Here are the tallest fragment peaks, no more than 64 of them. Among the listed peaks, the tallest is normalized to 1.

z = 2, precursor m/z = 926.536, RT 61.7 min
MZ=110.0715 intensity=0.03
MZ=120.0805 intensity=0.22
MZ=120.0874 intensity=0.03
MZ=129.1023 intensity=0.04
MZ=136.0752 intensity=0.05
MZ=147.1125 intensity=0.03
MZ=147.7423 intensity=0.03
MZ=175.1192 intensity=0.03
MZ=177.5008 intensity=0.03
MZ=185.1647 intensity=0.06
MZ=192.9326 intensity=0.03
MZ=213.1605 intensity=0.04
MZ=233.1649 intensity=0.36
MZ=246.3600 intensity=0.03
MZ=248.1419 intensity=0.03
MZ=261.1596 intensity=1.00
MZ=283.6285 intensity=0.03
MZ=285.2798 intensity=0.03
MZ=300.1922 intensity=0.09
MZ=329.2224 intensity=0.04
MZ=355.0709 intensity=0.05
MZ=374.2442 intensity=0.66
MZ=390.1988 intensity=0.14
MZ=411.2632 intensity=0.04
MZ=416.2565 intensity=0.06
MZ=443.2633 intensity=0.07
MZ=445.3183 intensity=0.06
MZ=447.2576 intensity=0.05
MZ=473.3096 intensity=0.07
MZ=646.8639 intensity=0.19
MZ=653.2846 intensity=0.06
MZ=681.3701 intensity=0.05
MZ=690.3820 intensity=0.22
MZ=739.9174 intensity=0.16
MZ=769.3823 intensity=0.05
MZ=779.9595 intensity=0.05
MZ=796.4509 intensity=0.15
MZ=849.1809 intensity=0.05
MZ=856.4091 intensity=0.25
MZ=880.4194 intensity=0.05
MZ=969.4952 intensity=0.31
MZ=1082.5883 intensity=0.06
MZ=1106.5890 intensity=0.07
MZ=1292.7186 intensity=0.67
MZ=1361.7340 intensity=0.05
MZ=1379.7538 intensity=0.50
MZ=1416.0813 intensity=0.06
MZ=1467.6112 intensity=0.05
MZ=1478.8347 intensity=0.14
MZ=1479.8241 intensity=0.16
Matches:
* LFLVSPLIISHEINQ[Deamidated]K	90%
* LFLVSPLIISHEIN[Deamidated]QK	10%
Elemental formula: C87H142N20O24 | Calculated mass: 1851.0506 Da | Share of listed intensity explained: 85% | Species: Homo sapiens | Order taken from the database: L1-F2, P6-L7, H11-I13, N14-Q15
Peak assignments for the first candidate: y1 +K 147.1125, y3 +NQ[Deamidated] 390.1988, y6 +HEI 769.3823, y7 +S 856.4091, y8 +I 969.4952, y9 +I 1082.5883, y11 +PL 1292.7186, y11++ 646.8639, y12 +S 1379.7538, y12++ 690.3820, y13 +V 1478.8347, y13++ 739.9174, y14++ +L 796.4509, b2 +LF 261.1596, b3 +L 374.2442, b4 +V 473.3096, y1-H2O 129.1023, y12-H2O 1361.7340, y12-H2O++ 681.3701, b14-H2O++ 779.9595, a2 233.1649, a4 445.3183, LV-CO internal 185.1647, LV internal 213.1605, LVS internal 300.1922, SPLI internal 411.2632, FLVS internal 447.2576, imm. H 110.0715, imm. F 120.0805

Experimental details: The analysed material came from Homo sapiens. Proteins were proteolysed with trypsin. Ion dissociation was performed by HCD.